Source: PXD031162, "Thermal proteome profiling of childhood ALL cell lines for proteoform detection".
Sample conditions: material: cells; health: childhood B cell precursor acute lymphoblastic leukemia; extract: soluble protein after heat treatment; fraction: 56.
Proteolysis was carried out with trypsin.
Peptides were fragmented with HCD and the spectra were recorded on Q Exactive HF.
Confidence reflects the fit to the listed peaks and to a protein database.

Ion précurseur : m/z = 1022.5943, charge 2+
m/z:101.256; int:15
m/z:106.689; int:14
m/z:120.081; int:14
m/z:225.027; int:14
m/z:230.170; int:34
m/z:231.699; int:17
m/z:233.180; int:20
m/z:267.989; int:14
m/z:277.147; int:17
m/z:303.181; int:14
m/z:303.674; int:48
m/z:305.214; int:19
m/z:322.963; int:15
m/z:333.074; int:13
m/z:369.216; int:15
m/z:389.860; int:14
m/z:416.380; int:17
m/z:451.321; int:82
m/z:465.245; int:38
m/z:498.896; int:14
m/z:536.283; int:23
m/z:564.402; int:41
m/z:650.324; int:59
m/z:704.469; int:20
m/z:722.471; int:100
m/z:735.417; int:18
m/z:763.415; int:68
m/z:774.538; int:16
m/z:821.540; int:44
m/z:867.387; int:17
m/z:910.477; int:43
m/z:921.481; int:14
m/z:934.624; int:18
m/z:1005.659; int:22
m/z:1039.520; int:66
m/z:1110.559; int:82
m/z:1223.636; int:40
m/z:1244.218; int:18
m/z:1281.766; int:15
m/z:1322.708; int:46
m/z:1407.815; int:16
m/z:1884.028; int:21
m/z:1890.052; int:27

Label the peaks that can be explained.
y1 +K(tmtpro) = 451.321; y2 +L = 564.402; y4 +GT = 722.471; y5 +V = 821.540; y6 +L = 934.624; y7 +A = 1005.659; y9 +FE = 1281.766; b1 +(tmtpro)-C(cam) = 465.245; b2 +A = 536.283; b3 +N = 650.324; b4 +L = 763.415; b5 +F = 910.477; b6 +E = 1039.520; b7 +A = 1110.559; b8 +L = 1223.636; b9 +V = 1322.708; y4-H2O = 704.469; a4 = 735.417; F immonium = 120.081; tag ion = 305.214

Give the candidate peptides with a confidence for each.
(tmtpro)-C(cam)ANLFEALVGTLK(tmtpro)
Certainty: 0.99